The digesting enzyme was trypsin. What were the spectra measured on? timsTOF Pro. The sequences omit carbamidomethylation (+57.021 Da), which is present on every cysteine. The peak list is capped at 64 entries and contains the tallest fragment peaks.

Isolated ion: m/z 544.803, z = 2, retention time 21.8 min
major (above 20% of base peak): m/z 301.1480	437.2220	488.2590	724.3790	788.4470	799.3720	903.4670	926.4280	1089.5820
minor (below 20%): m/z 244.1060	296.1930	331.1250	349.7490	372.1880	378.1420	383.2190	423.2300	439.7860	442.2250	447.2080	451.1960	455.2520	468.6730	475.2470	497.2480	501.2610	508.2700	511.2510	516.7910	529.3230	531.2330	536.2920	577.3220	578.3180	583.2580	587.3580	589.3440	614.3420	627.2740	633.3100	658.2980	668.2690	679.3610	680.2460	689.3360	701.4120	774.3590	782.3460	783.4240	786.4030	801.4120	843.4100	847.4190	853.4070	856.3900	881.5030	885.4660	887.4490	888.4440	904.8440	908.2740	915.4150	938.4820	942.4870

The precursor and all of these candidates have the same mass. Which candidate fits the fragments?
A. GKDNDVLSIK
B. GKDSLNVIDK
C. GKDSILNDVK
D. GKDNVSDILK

C
In terms of matched b and y ions, the counts are 4 for A, 6 for B, 9 for C and 4 for D.

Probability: 99%
Fragment annotation:
m/z 301.1480: b3+
m/z 442.2250: int LNDV
m/z 475.2470: y4+
m/z 501.2610: b5+
m/z 614.3420: b6+
m/z 701.4120: y6+
m/z 788.4470: y7+
m/z 843.4100: b8+
m/z 885.4660: y8-H2O+
m/z 903.4670: y8+
m/z 942.4870: b9+